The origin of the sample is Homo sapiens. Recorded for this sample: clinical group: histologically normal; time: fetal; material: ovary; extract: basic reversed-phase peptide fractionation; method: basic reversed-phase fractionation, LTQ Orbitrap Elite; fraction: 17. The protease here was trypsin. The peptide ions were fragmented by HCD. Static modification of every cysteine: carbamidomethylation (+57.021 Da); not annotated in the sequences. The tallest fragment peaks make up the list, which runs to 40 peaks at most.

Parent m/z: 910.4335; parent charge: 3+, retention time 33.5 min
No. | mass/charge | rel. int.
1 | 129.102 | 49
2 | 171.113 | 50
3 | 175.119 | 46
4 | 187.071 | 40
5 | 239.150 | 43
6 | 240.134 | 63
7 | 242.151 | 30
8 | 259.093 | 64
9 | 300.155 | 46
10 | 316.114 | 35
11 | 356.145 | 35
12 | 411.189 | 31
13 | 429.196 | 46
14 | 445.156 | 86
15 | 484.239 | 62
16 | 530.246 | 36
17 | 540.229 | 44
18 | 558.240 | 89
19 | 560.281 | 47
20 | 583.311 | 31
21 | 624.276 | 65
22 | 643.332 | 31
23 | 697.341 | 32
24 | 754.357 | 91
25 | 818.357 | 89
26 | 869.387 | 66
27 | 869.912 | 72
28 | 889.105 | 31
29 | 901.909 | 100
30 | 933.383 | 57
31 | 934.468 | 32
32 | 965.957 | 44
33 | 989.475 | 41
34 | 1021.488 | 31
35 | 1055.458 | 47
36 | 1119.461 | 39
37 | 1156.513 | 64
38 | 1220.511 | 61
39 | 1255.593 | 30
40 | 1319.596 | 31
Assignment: IGEEEIQKPEEKVTWDGHSGSM(ox)AR, 0.99
Modifications: oxidation on M22
Calculated mass: 2728.2763 Da
Precursor error: +0.9 ppm
Share of listed intensity explained: 83%
Organism: Homo sapiens
Observed mass: 2728.279 Da
Assignments: y1+ at 175.119, y6+ at 624.276, y8+ at 818.357, y9+ at 933.383, y10+ at 1119.461, y11+ at 1220.511, y16++ at 901.909, y17++ at 965.957, b2+ at 171.113, b3+ at 300.155, b4+ at 429.196, b5+ at 558.240, y6-CH4SO+ at 560.281, y8-CH4SO+ at 754.357, y9-CH4SO+ at 869.387, y10-CH4SO+ at 1055.458, y11-CH4SO+ at 1156.513, y16-CH4SO++ at 869.912, b4-H2O+ at 411.189, b5-H2O+ at 540.229, b12-NH3++ at 697.341, a5+ at 530.246, parent-CH4SO+++ at 889.105, internal-GE at 187.071, internal-IQ at 242.151, internal-EE at 259.093, internal-GEE at 316.114, internal-PEE at 356.145, internal-GEEE at 445.156, internal-KPEE at 484.239, internal-PEEKV at 583.311